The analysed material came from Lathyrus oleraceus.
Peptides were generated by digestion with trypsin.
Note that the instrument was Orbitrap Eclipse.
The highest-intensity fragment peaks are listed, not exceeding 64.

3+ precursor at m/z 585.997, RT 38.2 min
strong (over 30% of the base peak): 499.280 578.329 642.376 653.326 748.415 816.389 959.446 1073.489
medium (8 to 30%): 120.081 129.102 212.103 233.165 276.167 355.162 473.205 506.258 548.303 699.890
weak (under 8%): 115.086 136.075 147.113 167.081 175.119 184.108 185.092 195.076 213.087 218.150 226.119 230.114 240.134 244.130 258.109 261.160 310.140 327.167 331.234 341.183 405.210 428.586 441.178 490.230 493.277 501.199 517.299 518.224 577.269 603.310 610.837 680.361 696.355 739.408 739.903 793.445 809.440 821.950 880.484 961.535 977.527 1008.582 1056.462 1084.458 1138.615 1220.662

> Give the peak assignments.
175.119 -> y1, 276.167 -> y2, 405.210 -> y3, 506.258 -> y4, 603.310 -> y5, 578.329 -> y10++, 642.376 -> y11++, 699.890 -> y12++, 748.415 -> y13++, 499.280 -> y13+++, 821.950 -> y14++, 548.303 -> y14+++, 261.160 -> b2, 1138.615 -> y10-NH3, 739.408 -> y13-H2O++, 739.903 -> y13-NH3++, 341.183 -> b6-NH3++, 233.165 -> a2, 185.092 -> internal PD-CO, 213.087 -> internal PD, 244.130 -> internal DK, 120.081 -> imm F

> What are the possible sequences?
IFPDKPVTVRPTETR 99%